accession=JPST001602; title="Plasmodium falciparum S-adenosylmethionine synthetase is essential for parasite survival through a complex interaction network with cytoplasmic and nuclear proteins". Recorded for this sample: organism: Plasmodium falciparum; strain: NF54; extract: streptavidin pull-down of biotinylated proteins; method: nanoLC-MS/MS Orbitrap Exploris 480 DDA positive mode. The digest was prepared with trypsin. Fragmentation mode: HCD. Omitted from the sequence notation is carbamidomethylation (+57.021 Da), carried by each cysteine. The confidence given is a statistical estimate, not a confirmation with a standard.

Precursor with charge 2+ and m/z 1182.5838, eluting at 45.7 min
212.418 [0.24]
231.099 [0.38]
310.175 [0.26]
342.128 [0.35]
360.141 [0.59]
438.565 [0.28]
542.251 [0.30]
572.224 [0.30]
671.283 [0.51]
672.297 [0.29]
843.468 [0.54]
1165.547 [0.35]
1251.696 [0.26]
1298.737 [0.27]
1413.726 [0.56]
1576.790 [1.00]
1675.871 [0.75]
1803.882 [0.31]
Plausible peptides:
1. TEEETVVYDNVLEGLYSLYK (high)
PTMs: none
Chemical formula: C107H162N22O38
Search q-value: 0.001
Neutral mass: 2363.153 Da
Stretches of unproven order: T1-E2, E4-V6, D9-E13, G14-L18, Y19-K20
Ion assignments: 310.18 y2, 843.47 y7, 1413.73 y12, 1576.79 y13, 1675.87 y14, 231.10 b2, 360.14 b3, 342.13 b3-H2O, 572.22 b5-H2O, 671.28 b6-H2O